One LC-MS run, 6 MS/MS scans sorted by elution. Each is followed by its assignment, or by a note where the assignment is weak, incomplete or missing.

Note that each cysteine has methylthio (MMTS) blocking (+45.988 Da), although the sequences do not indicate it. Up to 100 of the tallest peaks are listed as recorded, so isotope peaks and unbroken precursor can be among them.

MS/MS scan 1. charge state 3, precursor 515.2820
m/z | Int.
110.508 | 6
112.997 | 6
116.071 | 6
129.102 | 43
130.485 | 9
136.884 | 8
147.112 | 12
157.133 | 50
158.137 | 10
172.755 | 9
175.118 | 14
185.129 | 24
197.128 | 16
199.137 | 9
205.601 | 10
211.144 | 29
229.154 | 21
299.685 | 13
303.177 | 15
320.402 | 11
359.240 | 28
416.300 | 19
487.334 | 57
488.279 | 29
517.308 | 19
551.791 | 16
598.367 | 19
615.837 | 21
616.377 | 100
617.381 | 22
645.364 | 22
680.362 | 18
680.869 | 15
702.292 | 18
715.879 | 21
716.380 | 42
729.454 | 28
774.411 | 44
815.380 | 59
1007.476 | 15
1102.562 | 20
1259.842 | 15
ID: LEEAERSLRWVR
Est. probability: 20%
Could also be: ALESTIEAIAQEIR [5%]
Neutral mass: 1542.824 Da
Peak assignments for the first candidate: 175.12 -> y_1 | 616.38 -> y_4 | 729.45 -> y_5 | 715.88 -> y_11++ | 815.38 -> b_7 | 617.38 -> y_4 M+1

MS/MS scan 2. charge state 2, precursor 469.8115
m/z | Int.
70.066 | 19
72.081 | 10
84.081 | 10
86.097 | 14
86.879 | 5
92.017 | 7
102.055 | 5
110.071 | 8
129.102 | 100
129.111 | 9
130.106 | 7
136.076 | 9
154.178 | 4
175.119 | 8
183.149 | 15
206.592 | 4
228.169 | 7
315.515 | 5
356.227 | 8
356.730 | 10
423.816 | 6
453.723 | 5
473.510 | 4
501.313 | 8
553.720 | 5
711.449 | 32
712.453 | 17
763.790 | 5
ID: KIVPNLVR
Est. probability: 40%
Could also be: KVIPNLVR [15%]
Neutral mass: 937.608 Da
Peak assignments for the first candidate: 175.12 -> y_1 | 501.31 -> y_4 | 70.07 -> imm. P | 72.08 -> imm. V | 84.08 -> imm. K-NH3 | 86.10 -> imm. L/I

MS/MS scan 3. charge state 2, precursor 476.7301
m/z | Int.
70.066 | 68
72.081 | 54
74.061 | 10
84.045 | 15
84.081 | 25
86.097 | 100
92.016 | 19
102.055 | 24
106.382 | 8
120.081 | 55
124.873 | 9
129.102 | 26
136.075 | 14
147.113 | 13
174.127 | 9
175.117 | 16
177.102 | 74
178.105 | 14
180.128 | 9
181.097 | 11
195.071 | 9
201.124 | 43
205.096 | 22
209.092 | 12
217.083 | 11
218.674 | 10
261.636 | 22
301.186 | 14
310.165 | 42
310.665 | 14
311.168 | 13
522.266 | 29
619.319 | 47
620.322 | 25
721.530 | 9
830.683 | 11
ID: GFEPPYSR
Est. probability: 65%
Neutral mass: 951.446 Da
Peak assignments: 175.12 -> y_1 | 522.27 -> y_4 | 261.64 -> y_4++ | 619.32 -> y_5 | 310.17 -> y_5++ | 205.10 -> b_2 | 177.10 -> a_2 | 70.07 -> imm. P | 84.05 -> imm. E-H2O | 102.06 -> imm. E | 120.08 -> imm. F | 136.08 -> imm. Y | 178.11 -> a_2 M+1 | 310.67 -> y_5++ M+1 | 620.32 -> y_5 M+1

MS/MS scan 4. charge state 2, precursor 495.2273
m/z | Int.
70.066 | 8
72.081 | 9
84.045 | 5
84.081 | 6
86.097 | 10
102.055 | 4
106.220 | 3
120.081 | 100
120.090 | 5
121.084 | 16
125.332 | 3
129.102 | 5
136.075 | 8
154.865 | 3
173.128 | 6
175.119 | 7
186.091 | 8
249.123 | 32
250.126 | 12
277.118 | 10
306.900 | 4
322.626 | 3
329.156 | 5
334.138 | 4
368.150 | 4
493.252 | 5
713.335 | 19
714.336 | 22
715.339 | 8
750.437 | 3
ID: no reliable match
Neutral mass: 988.440 Da

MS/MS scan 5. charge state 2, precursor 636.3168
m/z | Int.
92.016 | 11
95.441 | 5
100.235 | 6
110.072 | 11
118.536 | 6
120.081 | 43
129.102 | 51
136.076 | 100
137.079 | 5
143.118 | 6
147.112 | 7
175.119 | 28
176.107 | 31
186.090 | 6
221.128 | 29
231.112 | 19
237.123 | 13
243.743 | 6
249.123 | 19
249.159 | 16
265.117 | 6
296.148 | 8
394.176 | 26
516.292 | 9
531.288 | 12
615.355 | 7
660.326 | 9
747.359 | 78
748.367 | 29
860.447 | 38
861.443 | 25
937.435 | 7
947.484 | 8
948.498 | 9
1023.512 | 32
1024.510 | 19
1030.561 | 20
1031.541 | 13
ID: no reliable match
Neutral mass: 1270.619 Da

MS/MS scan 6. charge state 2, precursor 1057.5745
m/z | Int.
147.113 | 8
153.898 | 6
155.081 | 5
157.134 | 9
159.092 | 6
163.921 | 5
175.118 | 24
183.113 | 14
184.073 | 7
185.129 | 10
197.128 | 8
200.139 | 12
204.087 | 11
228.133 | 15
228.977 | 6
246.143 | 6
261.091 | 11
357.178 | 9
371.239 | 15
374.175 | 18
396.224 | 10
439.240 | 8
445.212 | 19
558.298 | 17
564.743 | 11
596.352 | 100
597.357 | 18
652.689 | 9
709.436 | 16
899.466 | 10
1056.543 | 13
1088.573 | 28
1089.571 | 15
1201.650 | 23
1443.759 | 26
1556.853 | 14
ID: none found
Neutral mass: 2113.134 Da

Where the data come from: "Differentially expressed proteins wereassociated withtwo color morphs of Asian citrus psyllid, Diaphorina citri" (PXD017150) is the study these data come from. The biological material was derived from Diaphorina citri. Enzymatic digestion was performed using trypsin. The instrument in this experiment was Q Exactive.